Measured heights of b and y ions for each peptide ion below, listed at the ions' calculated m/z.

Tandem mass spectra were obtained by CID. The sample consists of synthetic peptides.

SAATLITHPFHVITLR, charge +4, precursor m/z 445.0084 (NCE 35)
[159.076, 0.321] b2
[175.119, 0.006] y1
[195.129, 0.006] y3++
[230.114, 0.054] b3
[251.671, 0.006] y4++
[288.203, 0.006] y2
[301.205, 0.022] y5++
[328.199, 0.016] y8+++
[331.161, 0.031] b4
[369.735, 0.014] y6++
[373.886, 0.060] y9+++
[389.251, 0.121] y3
[392.877, 0.003] b11+++
[398.222, 0.010] b8++
[407.568, 0.040] y10+++
[425.900, 0.042] b12+++
[445.263, 0.001] y11+++
[463.594, 0.037] b13+++
[491.795, 0.093] y8++
[497.277, 0.006] b14+++
[502.335, 0.081] y4
[520.282, 0.039] b10++
[534.972, 1.000] b15+++
[557.329, 0.011] b6
[560.325, 0.082] y9++
[588.812, 0.040] b11++
[601.403, 0.033] y5
[610.849, 0.134] y10++
[638.346, 0.019] b12++
[658.377, 0.034] b7
[667.391, 0.279] y11++
[694.888, 0.013] b13++
[723.933, 0.188] y12++
[738.462, 0.005] y6
[745.412, 0.001] b14++
[774.456, 0.013] y13++
[795.436, 0.001] b8
[845.494, 0.001] y15++
[885.531, 0.003] y7
[982.583, 0.009] y8
[1039.557, 0.001] b10

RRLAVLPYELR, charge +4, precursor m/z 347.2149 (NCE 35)
[142.769, 0.002] b3+++
[144.605, 0.005] y2++
[157.108, 0.006] b2++
[166.448, 0.002] b4+++
[175.119, 0.046] y1
[199.471, 0.008] b5+++
[209.126, 0.016] y3++
[237.166, 0.010] b6+++
[249.169, 0.004] b4++
[269.517, 0.428] b7+++
[288.203, 0.307] y2
[298.703, 0.060] b5++
[313.210, 0.006] b2
[323.871, 0.071] b8+++
[339.184, 0.102] y5++
[355.245, 1.000] b6++
[366.885, 0.298] b9+++
[403.772, 0.105] b7++
[404.580, 0.059] b10+++
[410.584, 0.009] y10+++
[417.246, 0.555] y3
[426.294, 0.002] b3
[480.779, 0.002] y8++
[485.303, 0.490] b8++
[497.331, 0.003] b4
[537.321, 0.001] y9++
[549.825, 0.028] b9++
[580.309, 0.056] y4
[596.399, 0.004] b5
[677.362, 0.006] y5

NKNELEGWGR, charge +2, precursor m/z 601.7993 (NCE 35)
[175.119, 0.013] y1
[232.140, 0.078] y2
[243.145, 0.118] b2
[300.161, 0.001] b5++
[357.188, 0.076] b3
[359.188, 0.002] y6++
[393.193, 0.001] b7++
[418.220, 0.045] y3
[475.241, 0.426] y4
[480.730, 0.003] y8++
[486.231, 0.089] b4
[486.233, 0.089] b8++
[514.743, 0.005] b9++
[544.778, 0.233] y9++
[604.284, 0.014] y5
[717.368, 0.327] y6
[728.357, 0.144] b6
[785.379, 0.020] b7
[846.410, 0.355] y7
[960.453, 1.000] y8
[971.458, 0.090] b8
[1028.480, 0.020] b9

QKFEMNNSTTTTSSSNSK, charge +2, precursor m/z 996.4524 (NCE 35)
[348.188, 0.020] y3
[404.229, 0.024] b3
[435.220, 0.059] y4
[507.241, 0.001] y10++
[522.252, 0.088] y5
[533.272, 0.012] b4
[540.743, 0.001] b9++
[591.266, 0.016] b10++
[609.284, 0.163] y6
[664.312, 0.014] b5
[692.314, 0.016] b12++
[710.332, 0.225] y7
[735.830, 0.003] b13++
[778.355, 0.019] b6
[779.346, 0.010] b14++
[794.841, 0.022] y15++
[811.379, 0.168] y8
[868.376, 0.065] y16++
[879.884, 0.017] b16++
[892.398, 0.025] b7
[912.427, 0.208] y9
[923.400, 0.071] b17++
[932.423, 0.136] y17++
[979.430, 1.000] b8
[1013.475, 0.169] y10
[1080.478, 0.017] b9
[1100.507, 0.189] y11
[1181.526, 0.035] b10
[1214.550, 0.132] y12
[1282.573, 0.026] b11
[1328.592, 0.176] y13
[1383.621, 0.038] b12
[1459.633, 0.133] y14
[1470.653, 0.020] b13
[1557.685, 0.018] b14
[1588.676, 0.075] y15
[1644.717, 0.013] b15
[1735.744, 0.114] y16
[1758.760, 0.009] b16
[1845.792, 0.009] b17
[1863.839, 0.002] y17

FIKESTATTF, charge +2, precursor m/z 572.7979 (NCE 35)
[166.086, 0.071] y1
[261.160, 0.276] b2
[267.134, 0.464] y2
[368.182, 0.233] y3
[389.211, 0.186] b7++
[389.255, 0.186] b3
[439.219, 0.067] y4
[439.735, 0.050] b8++
[442.722, 0.007] y8++
[490.258, 0.502] b9++
[518.297, 0.073] b4
[540.266, 0.127] y5
[605.329, 0.163] b5
[627.298, 0.042] y6
[706.377, 0.142] b6
[756.341, 0.191] y7
[777.414, 0.507] b7
[878.462, 0.664] b8
[884.436, 1.000] y8
[979.509, 0.341] b9
[997.520, 0.026] y9

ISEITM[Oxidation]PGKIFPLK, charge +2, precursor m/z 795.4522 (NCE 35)
[260.197, 0.010] y2
[330.166, 0.066] b3
[357.250, 0.257] y3
[443.250, 0.045] b4
[450.289, 0.015] y8++
[487.255, 0.008] b9++
[504.318, 0.153] y4
[523.807, 0.014] y9++
[544.298, 0.056] b5
[574.331, 0.062] y10++
[617.331, 0.070] b11++
[617.402, 0.070] y5
[630.873, 0.163] y11++
[665.857, 0.020] b12++
[691.333, 0.120] b6
[695.394, 0.136] y12++
[722.399, 0.024] b13++
[738.910, 0.178] y13++
[745.497, 0.071] y6
[788.386, 0.013] b7
[802.519, 0.019] y7
[845.407, 0.011] b8
[899.571, 1.000] y8
[973.502, 0.024] b9
[1046.607, 0.169] y9
[1086.586, 0.104] b10
[1147.654, 0.280] y10
[1233.655, 0.285] b11
[1260.738, 0.038] y11
[1330.708, 0.008] b12
[1389.781, 0.015] y12
[1443.792, 0.053] b13
[1476.813, 0.002] y13

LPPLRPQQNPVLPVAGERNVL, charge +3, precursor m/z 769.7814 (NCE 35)
[231.170, 0.004] y2
[251.161, 0.002] y4++
[289.195, 0.003] b5++
[308.197, 0.031] b3
[344.193, 0.007] y6++
[345.213, 0.004] y3
[421.281, 0.015] b4
[429.246, 0.006] y8++
[477.772, 0.264] y9++
[501.314, 0.036] y4
[522.801, 0.042] b9++
[534.314, 0.113] y10++
[571.327, 0.074] b10++
[577.382, 0.041] b5
[620.862, 0.702] b11++
[630.357, 0.051] y5
[632.375, 0.085] y12++
[677.404, 0.748] b12++
[687.378, 0.204] y6
[689.396, 0.060] y13++
[725.930, 0.340] b13++
[753.425, 0.077] y14++
[758.416, 0.122] y7
[775.464, 0.010] b14++
[802.493, 0.029] b7
[810.983, 0.203] b15++
[817.455, 0.052] y15++
[839.494, 0.025] b16++
[857.484, 0.056] y8
[865.981, 0.054] y16++
[904.015, 0.021] b17++
[930.552, 0.050] b8
[944.032, 0.052] y17++
[954.537, 1.000] y9
[982.065, 0.075] b18++
[1000.574, 0.030] y18++
[1039.087, 0.100] b19++
[1044.595, 0.059] b9
[1049.100, 0.841] y19++
[1067.621, 0.226] y10
[1088.621, 0.063] b20++
[1097.626, 0.026] y20++
[1141.648, 0.009] b10
[1166.689, 0.017] y11
[1240.716, 0.055] b11
[1263.742, 0.029] y12
[1353.800, 0.115] b12
[1377.785, 0.003] y13
[1450.853, 0.001] b13
[1549.921, 0.001] b14
[1963.124, 0.001] b18

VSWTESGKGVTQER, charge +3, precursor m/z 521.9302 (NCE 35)
[175.119, 0.005] y1
[187.108, 0.072] b2
[267.138, 0.008] y4++
[304.162, 0.007] y2
[316.672, 0.004] y5++
[345.182, 0.004] y6++
[373.187, 0.011] b3
[409.230, 0.009] y7++
[432.220, 0.015] y3
[437.741, 0.038] y8++
[438.217, 0.038] b8++
[474.235, 0.020] b4
[481.257, 0.089] y9++
[533.268, 0.071] y4
[545.778, 0.110] y10++
[566.785, 0.014] b11++
[596.302, 0.266] y11++
[603.277, 0.011] b5
[630.815, 0.003] b12++
[632.336, 0.006] y5
[689.341, 1.000] y12++
[689.358, 1.000] y6
[690.309, 0.137] b6
[695.336, 0.006] b13++
[732.857, 0.370] y13++
[747.331, 0.003] b7
[817.453, 0.001] y7
[875.426, 0.002] b8
[932.447, 0.011] b9
[961.506, 0.001] y9
[1031.516, 0.006] b10
[1132.563, 0.001] b11